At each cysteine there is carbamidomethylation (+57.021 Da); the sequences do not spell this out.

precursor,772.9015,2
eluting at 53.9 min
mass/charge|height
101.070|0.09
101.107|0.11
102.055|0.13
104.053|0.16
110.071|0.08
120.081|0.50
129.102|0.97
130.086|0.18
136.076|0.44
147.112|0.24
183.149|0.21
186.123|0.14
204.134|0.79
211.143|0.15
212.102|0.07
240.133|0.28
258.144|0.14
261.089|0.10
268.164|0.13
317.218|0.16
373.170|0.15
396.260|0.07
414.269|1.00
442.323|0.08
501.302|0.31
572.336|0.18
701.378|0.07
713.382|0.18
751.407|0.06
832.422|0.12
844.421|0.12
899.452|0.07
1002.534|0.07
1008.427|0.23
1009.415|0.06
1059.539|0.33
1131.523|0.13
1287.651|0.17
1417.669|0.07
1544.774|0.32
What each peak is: 147.112 y1, 204.134 y2, 317.218 y3, 414.269 y4, 501.302 y5, 572.336 y6, 701.378 y7, 832.422 y8, 1002.534 y10, 1059.539 y11, 1287.651 y13, 258.144 b2, 373.170 b3, 713.382 b7, 844.421 b8, 1131.523 b11, 129.102 y1-H2O, 130.086 y1-NH3, 186.123 y2-H2O, 396.260 y4-H2O, 240.133 b2-H2O, 101.107 a1, 183.149 internal PL-CO, 211.143 internal PL, 261.089 internal ME, 268.164 internal PLG, 102.055 E immonium, 104.053 M immonium
Proposed sequence: KEDLGGLMEASPLGK
P(correct): 0.99
Other possibilities: none
Formula: C66H113N17O23S | Intensity explained: 77% | Bonds covered: 12 of 14

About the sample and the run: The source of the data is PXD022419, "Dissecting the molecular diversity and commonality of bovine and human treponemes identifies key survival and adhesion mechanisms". Conditions of this sample: material: cell pellet. The protease used was trypsin. Which instrument? Q Exactive.